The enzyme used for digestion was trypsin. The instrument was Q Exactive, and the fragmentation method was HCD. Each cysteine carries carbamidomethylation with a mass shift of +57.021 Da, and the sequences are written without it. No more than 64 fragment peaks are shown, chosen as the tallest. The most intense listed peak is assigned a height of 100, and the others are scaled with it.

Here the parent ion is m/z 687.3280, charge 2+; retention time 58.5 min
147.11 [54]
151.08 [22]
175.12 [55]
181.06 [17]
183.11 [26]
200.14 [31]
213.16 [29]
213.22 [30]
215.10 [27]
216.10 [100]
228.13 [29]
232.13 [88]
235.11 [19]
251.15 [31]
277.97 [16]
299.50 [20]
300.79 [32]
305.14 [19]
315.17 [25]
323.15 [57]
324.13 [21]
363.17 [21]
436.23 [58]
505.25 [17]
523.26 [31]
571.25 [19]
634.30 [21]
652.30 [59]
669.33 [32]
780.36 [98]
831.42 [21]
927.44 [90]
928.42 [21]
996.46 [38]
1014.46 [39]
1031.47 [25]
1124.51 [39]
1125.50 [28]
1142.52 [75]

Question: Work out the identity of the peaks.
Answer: y2 = 232.13, b3 = 323.15, b4 = 436.23, b5 = 523.26, b6 = 652.30, b7 = 780.36, b8 = 927.44, b9 = 1014.46, b10 = 1142.52, y2-NH3 = 215.10, b3-H2O = 305.14, b5-H2O = 505.25, b6-H2O = 634.30, b9-H2O = 996.46, b10-H2O = 1124.51, b10-NH3 = 1125.50, int QV-CO = 200.14, int SQ = 216.10, int QV = 228.13, int FS = 235.11, int HL = 251.15, int SQV = 315.17, int QFS = 363.17

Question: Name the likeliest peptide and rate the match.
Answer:
1. GQHLSEQFSQVN - 99%

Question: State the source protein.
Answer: Glutathione S-transferase theta-2 (Gstt2, P30713), residues 38 to 49.

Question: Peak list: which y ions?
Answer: y2.

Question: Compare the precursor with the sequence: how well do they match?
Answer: With a calculated m/z of 687.3258, the error comes to +3.1 ppm.